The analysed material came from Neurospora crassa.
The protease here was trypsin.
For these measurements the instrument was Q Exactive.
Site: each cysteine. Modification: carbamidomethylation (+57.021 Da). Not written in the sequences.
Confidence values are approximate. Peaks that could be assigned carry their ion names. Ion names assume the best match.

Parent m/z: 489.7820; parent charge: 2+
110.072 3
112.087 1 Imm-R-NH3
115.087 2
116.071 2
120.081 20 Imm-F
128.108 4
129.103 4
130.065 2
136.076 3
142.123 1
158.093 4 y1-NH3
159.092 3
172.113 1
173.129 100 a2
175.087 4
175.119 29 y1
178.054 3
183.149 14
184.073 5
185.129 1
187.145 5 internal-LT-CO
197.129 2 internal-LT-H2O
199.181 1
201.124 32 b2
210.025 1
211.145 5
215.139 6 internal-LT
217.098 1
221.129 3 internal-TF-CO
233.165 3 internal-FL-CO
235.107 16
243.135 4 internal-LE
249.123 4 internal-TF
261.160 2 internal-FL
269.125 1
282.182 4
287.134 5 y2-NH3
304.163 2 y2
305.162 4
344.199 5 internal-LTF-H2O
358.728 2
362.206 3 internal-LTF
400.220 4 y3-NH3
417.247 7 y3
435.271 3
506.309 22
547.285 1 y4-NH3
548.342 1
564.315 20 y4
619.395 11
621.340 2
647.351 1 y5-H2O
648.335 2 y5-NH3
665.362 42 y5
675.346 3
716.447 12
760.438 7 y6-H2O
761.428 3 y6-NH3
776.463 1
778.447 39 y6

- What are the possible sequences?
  {"SLLTFLER": "almost certain, 99%"}

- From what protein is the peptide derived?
  mRNA export factor MEX67 (NCU09317, Q7SDF4), residues 127 to 134.